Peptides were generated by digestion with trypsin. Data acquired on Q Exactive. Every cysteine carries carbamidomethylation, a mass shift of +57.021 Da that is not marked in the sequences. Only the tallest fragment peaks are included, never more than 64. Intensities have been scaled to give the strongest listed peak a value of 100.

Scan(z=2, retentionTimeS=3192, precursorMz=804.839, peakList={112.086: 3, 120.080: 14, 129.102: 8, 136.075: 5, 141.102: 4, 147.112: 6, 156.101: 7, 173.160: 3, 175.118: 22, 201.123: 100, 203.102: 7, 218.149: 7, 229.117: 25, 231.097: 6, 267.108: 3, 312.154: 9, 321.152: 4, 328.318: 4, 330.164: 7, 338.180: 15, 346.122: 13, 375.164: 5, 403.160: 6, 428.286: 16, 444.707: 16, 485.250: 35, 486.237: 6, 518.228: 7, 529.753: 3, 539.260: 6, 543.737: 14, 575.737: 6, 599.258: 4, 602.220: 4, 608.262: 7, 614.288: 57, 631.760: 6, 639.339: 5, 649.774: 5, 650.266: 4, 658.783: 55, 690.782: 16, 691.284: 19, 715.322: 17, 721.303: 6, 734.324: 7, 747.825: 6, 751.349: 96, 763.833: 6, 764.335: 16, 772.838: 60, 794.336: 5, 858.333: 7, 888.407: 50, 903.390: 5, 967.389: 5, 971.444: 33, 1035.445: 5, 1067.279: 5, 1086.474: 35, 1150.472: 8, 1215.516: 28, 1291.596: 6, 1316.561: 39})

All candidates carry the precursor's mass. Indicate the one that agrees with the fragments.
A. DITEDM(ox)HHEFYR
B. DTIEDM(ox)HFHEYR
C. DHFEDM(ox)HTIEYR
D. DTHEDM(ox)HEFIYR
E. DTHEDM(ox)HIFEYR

The answer is A, DITEDM(ox)HHEFYR. Count of matched b and y ions: 15 for A, 11 for B, 2 for C, 2 for D and 3 for E.

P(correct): 99%
Explained peaks:
112.086,imm R-NH3
120.080,imm F
136.075,imm Y
175.118,y1
201.123,a2
203.102,internal TE-CO
229.117,b2
231.097,internal TE
267.108,internal HE
312.154,b3-H2O
321.152,y2-NH3
330.164,b3
338.180,y2
346.122,internal TED
444.707,y6²⁺
485.250,y3
518.228,y7²⁺
543.737,y8-CH4SO²⁺
575.737,y8²⁺
614.288,y4
658.783,y10-CH4SO²⁺
690.782,y10²⁺
691.284,y10²⁺ isotope
734.324,y5-NH3
751.349,y5
772.838,precursor-CH4SO²⁺
858.333,b7
888.407,y6
971.444,y7-CH4SO
1035.445,y7
1086.474,y8-CH4SO
1150.472,y8
1215.516,y9-CH4SO
1316.561,y10-CH4SO